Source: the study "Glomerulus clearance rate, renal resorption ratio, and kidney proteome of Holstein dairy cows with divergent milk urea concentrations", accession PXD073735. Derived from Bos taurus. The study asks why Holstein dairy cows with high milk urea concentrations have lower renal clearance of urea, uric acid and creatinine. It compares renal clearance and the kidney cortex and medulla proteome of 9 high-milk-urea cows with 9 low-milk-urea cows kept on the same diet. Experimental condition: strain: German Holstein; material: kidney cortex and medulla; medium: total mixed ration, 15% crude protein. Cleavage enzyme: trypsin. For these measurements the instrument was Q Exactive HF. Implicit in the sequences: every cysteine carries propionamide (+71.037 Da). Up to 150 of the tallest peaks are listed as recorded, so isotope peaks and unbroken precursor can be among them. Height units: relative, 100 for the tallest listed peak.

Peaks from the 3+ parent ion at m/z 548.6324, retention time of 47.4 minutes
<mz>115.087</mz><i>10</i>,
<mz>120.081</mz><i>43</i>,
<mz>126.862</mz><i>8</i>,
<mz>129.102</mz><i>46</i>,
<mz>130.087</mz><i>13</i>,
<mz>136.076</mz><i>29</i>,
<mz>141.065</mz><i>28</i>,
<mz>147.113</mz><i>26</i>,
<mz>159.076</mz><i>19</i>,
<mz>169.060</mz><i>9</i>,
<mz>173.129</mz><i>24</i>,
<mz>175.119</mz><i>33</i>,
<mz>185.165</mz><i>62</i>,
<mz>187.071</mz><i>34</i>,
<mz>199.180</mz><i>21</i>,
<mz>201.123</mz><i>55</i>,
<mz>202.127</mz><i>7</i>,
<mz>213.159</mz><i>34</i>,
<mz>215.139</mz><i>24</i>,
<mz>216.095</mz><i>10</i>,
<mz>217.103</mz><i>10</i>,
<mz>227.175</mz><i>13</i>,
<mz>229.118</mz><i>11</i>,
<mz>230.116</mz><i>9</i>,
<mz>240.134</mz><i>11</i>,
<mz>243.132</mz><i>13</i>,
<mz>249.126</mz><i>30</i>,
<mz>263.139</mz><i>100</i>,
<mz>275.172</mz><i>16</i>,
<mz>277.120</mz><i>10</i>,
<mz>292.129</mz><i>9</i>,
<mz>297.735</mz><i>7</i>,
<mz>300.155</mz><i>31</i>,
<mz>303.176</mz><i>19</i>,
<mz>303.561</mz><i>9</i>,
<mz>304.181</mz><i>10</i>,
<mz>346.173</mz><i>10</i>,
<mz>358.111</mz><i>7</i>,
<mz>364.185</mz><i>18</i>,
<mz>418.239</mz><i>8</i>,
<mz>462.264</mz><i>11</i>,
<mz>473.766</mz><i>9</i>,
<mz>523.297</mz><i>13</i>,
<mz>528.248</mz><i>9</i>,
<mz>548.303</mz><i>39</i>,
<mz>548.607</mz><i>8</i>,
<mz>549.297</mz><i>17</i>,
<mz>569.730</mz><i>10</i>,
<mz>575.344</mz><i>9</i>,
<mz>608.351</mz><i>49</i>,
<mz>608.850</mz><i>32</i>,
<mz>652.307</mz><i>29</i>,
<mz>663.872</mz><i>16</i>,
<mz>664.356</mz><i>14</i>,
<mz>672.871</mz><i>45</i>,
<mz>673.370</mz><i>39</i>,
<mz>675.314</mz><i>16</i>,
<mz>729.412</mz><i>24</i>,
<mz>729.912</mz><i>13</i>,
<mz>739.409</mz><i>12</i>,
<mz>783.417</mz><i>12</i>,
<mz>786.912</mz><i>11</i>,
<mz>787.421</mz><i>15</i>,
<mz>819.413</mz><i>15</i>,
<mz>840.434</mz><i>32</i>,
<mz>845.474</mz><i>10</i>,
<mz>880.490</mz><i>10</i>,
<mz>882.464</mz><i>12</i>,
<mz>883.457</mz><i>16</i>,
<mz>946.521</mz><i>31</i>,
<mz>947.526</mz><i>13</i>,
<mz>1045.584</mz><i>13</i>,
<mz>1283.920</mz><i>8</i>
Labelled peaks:
ion	m/z
y1 +K	147.113
y2 +Q	275.172
y7	845.474
y8 +T	946.521
y8++	473.766
y9 +V	1045.584
y9++	523.297
y11++ +GL	608.351
y12++ +E	672.871
y13++ +I	729.412
b2 +AD	187.071
b3 +I	300.155
y1-H2O	129.102
y1-NH3	130.087
y12-H2O++	663.872
y12-NH3++	664.356
b2-H2O	169.060
a2	159.076
y11++ 13C	608.850
y12++ 13C	673.370
y13++ 13C	729.912
y8 13C	947.526
Sequence: ADIEGLVTEKEALQK (prob. 99%)
Error: -1.5 ppm
Matched intensity: 34%
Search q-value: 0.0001
Protein match: Golgin A4 (GOLGA4, A0A3Q1N365)
Residues: 1359-1373
Protein's organism: Bos taurus
Measured neutral mass: 1642.875 Da